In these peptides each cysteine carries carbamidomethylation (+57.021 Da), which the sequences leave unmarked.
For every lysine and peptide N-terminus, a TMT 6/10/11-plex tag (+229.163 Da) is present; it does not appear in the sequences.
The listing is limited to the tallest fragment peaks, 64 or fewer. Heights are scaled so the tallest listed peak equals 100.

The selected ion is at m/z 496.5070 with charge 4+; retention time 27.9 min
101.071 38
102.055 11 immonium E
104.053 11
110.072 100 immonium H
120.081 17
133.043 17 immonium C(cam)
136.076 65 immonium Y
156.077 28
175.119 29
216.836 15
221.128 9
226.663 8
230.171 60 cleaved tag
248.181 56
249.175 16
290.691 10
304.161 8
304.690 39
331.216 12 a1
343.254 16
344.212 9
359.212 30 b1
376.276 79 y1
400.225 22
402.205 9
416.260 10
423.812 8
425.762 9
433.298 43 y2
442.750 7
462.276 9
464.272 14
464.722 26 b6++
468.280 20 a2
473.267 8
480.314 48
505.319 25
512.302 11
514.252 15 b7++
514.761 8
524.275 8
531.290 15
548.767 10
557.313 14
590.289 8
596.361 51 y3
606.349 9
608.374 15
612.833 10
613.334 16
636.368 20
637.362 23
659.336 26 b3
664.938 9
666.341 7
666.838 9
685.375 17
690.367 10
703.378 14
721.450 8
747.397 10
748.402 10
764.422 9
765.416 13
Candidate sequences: {"EHYPN[+0.9840]GVCTVYGK": 0.95}
PTMs: deamidation on N5
Formula: C83[13C]8H137N19[15N]2O26S
Calculated mass: 1981.9973 Da
Error: +0.8 ppm
Protein match: F-actin-capping protein subunit alpha-2 (Capza2, Q3T1K5)
Protein positions: 134-146

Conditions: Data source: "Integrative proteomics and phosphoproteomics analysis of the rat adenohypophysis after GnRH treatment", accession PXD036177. The analysed material came from Rattus norvegicus. The sample: material: adenohypophysis; multiplexed conditions: negative control and GnRH (gonadorelin) treated. Enzyme: trypsin. These are HCD spectra acquired on Q Exactive HF.